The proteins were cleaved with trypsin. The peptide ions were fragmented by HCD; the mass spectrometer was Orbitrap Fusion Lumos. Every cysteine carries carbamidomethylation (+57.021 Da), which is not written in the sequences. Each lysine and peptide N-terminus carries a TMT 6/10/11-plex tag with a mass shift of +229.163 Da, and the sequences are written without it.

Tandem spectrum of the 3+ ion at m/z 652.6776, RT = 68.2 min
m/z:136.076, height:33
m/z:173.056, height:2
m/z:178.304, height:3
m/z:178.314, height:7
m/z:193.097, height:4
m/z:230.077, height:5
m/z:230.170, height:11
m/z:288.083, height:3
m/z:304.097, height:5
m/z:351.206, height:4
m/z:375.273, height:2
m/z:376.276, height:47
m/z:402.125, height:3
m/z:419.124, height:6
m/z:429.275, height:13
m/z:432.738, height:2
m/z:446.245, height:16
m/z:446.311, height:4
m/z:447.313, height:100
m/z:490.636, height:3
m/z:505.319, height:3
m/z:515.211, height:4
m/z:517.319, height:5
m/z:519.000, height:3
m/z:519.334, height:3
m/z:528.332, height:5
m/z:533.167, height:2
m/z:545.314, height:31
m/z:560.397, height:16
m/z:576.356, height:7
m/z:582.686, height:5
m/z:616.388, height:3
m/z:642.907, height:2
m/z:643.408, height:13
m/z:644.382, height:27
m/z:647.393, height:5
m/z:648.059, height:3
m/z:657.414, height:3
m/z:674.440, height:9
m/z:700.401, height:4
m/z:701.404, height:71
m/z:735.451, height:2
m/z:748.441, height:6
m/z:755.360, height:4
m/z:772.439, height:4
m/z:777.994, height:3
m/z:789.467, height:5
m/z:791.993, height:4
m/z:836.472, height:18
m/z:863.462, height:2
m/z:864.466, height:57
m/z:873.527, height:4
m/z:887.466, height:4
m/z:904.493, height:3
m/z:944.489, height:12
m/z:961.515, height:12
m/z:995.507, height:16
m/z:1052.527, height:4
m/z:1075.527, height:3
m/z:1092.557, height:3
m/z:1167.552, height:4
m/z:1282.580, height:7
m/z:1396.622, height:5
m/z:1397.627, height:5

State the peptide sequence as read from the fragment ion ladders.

With a charge of 3+, the precursor at m/z 652.6776 amounts to 1955.011 Da as a neutral molecule.

The y series goes from the C-terminus, and its starting value is water plus a proton (19.018):
y1 376.276: +357.258 = K(+229.16)
y2 447.313: +71.037 = A
y3 560.397: +113.084 = L/I
y4 674.440: +114.043 = N
y5 789.467: +115.027 = D
y6 904.493: +115.026 = D
y7 961.515: +57.022 = G
y8 1092.557: +131.042 = M
Step from the final y ion to the whole peptide (MH+): 863.46 = a stretch that the mass alone does not identify

The b series is read from the N-terminus and starts from a proton (1.007):
b2 446.245: +445.238 = a mass that would fit D + T, or E + S, after taking off the terminal +229.16
b3 545.314: +99.069 = V
b4 644.382: +99.068 = V
b5 701.404: +57.022 = G
b6 864.466: +163.062 = Y
b7 995.507: +131.041 = M
b8 1052.527: +57.020 = G
b9 1167.552: +115.025 = D
b10 1282.580: +115.028 = D
b11 1396.622: +114.042 = N
(MH+ - H2O) less the final b ion: 541.39 = a stretch that the mass alone does not identify

These singly charged ions give only part of the sequence: [445.238]VVGYMGDDNLAK. I and L are not distinguished.

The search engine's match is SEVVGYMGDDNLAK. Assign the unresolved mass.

445.238 = (+229.16)-SE (calculated 445.238)
Peptide mass: 1955.008 Da (calculated).

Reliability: secure, 99%
Matched peaks: 136.076: imm. Y, 173.056: internal GD, 230.077: internal DN, 230.170: whole tag, 288.083: internal GDD, 304.097: internal MGD, 376.276: y1, 402.125: internal GDDN, 419.124: internal MGDD, 446.245: b2, 447.313: y2, 517.319: a3, 545.314: b3, 560.397: y3, 616.388: a4, 644.382: b4, 657.414: y4-17, 674.440: y4, 701.404: b5, 772.439: y5-17, 789.467: y5, 836.472: a6, 864.466: b6, 887.466: y6-17, 904.493: y6, 944.489: y7-17, 961.515: y7, 995.507: b7, 1052.527: b8, 1075.527: y8-17, 1092.557: y8, 1167.552: b9, 1282.580: b10, 1396.622: b11, 1397.627: b11 isotope